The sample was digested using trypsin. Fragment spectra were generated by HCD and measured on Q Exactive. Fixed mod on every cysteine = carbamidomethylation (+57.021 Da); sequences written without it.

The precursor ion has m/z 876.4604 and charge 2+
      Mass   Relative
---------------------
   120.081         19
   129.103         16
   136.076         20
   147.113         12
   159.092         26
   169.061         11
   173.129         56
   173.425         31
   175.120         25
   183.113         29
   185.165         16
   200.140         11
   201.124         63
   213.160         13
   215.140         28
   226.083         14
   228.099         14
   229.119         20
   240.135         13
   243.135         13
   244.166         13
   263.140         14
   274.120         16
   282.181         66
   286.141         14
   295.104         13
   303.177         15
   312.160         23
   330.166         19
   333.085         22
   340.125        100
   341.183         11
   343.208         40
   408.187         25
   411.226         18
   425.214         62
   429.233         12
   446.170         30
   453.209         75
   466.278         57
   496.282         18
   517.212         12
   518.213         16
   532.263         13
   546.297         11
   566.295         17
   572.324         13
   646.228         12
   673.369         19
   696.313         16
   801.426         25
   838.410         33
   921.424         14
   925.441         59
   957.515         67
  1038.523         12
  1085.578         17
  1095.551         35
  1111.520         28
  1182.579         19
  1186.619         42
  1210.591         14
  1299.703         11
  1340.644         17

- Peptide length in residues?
  It contains 16 residues.

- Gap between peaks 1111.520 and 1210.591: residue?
  The two peaks differ by 99.071; this matches valine (V), residue mass 99.068.

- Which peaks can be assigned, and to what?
  y1 = 175.120 | y4 = 466.278 | y10 = 1111.520 | y11 = 1210.591 | b2 = 229.119 | b3 = 330.166 | b4 = 429.233 | b3-H2O = 312.160 | b4-H2O = 411.226 | a2 = 201.124 | internal ALP = 282.181 | internal VGE = 286.141

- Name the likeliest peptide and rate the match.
  #1 VETVIVGEDCALPPPR | 0.99

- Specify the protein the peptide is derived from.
  Glutamate decarboxylase (AT9943_LOCUS11328, A0A7G2ER20), residues 153 to 168 (not unique: other genes encoding it, 3).

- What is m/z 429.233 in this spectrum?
  The annotation at m/z 429.233 is b4, which stands for the first 4 residues (VETV), charge 1+.

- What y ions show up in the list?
  y1, y4, y10 and y11.